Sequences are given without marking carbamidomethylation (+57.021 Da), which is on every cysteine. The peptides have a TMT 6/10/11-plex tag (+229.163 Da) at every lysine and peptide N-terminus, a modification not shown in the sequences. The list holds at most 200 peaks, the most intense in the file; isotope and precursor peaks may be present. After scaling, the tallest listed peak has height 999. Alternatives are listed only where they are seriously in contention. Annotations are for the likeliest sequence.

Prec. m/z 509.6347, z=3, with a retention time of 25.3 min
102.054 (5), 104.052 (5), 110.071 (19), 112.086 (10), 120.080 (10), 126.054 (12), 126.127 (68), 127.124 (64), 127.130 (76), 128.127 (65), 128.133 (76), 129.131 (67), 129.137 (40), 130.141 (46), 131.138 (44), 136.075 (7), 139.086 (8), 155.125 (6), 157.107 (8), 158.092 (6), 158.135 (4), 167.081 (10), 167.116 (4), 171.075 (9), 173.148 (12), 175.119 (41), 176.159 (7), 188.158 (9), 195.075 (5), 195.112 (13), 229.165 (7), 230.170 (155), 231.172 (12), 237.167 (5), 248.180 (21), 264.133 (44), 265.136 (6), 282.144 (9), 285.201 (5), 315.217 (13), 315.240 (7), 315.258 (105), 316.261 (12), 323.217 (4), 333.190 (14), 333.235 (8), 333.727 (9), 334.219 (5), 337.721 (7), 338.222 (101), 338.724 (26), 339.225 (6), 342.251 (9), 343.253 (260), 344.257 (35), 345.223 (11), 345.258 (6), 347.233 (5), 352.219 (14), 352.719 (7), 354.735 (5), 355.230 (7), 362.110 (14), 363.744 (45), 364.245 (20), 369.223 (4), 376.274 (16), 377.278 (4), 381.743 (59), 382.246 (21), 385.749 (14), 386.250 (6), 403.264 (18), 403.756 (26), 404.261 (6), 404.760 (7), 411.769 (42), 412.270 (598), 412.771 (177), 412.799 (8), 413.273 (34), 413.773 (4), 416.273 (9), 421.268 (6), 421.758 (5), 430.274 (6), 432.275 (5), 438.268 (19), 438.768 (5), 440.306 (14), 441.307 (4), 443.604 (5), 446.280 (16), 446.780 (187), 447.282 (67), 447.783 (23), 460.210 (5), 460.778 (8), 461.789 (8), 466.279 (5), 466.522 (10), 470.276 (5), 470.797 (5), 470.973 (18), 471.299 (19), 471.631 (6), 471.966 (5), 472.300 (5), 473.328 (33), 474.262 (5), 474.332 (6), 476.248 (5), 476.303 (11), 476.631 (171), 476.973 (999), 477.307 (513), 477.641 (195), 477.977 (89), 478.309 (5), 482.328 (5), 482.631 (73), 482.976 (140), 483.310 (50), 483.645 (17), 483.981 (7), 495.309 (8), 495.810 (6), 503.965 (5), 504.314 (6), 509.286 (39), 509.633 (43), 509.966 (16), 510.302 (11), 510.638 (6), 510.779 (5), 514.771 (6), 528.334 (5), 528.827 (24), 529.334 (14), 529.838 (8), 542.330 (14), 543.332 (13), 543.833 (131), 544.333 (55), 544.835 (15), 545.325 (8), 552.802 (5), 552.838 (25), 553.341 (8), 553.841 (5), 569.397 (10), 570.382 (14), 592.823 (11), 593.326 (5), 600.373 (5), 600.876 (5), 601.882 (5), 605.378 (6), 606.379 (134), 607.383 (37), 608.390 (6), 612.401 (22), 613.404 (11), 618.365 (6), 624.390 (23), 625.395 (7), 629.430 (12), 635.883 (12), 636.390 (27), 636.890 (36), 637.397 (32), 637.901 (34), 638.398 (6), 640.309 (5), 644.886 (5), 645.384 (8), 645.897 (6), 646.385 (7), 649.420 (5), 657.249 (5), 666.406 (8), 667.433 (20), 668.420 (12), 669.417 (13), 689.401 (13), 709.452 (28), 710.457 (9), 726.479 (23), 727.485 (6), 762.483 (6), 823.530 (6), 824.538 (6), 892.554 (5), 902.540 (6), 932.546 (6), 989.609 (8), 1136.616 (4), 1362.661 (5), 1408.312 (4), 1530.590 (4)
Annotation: 175.119 -> y1 +R; 629.430 -> y3 +PK; 315.217 -> y3++; 726.479 -> y4 +P; 363.744 -> y4++; 823.530 -> y5 +P; 412.270 -> y5++; 592.823 -> y8++ +PPS[+79.9663]; 343.253 -> b1 +I; 440.306 -> b2 +P; 157.107 -> y1-H2O; 158.092 -> y1-NH3; 612.401 -> y3-NH3; 709.452 -> y4-NH3; 355.230 -> y4-NH3++; 403.756 -> y5-NH3++; 892.554 -> y6-H3PO4; 446.780 -> y6-H3PO4++; 989.609 -> y7-H3PO4; 495.309 -> y7-H3PO4++; 543.833 -> y8-H3PO4++; 606.379 -> b4-H3PO4; 315.258 -> a1; 476.973 -> precursor-H3PO4+++; 509.633 -> precursor+++; 167.116 -> internal PP-CO; 195.112 -> internal PP; 362.110 -> internal PPS[+79.9663]; 649.420 -> internal PPPK; 112.086 -> immonium R-NH3; 230.170 -> tag ion; 126.127 -> tag reporter; 127.124 -> tag reporter; 127.130 -> tag reporter; 128.127 -> tag reporter; 128.133 -> tag reporter; 129.131 -> tag reporter; 129.137 -> tag reporter; 130.141 -> tag reporter; 131.138 -> tag reporter; 231.172 -> tag ion 13C; 316.261 -> a1 13C; 344.257 -> b1 13C; 345.258 -> b1 13C2; 364.245 -> y4++ 13C; 404.261 -> y5-NH3++ 13C; 412.771 -> y5++ 13C; 413.273 -> y5++ 13C2; 413.773 -> y5++ 13C3; 441.307 -> b2 13C; 447.282 -> y6-H3PO4++ 13C; 447.783 -> y6-H3PO4++ 13C2; 477.307 -> precursor-H3PO4+++ 13C; 477.641 -> precursor-H3PO4+++ 13C2; 477.977 -> precursor-H3PO4+++ 13C3; 495.810 -> y7-H3PO4++ 13C; 509.966 -> precursor+++ 13C; 510.302 -> precursor+++ 13C2; 510.638 -> precursor+++ 13C3; 544.333 -> y8-H3PO4++ 13C; 544.835 -> y8-H3PO4++ 13C2; 593.326 -> y8++ 13C; 607.383 -> b4-H3PO4 13C; 608.390 -> b4-H3PO4 13C2; 613.404 -> y3-NH3 13C; 710.457 -> y4-NH3 13C; 727.485 -> y4 13C; 824.538 -> y5 13C
Rank 1: IPPS[+79.9663]PPPKR
Confidence: near certain
Mods: phosphorylation on S4; Monoisotopic mass: 1525.8787 Da; Precursor error: +2.3 ppm; Explained intensity: 72%; Cleavages seen: 6 of 8; Protein's organism: Danio rerio; Residues the ladder does not order: P3-S4, P7-K8

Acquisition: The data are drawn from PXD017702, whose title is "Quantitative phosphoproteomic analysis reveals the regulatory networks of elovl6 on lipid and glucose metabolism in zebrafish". Biological source: Danio rerio. Conditions of this sample: material: liver; extract: IMAC phosphopeptide enrichment; tmt mix: wild type and elovl6 knockout livers. The sample was digested using trypsin. The peptide ions were fragmented by HCD; the mass spectrometer was Q Exactive Plus.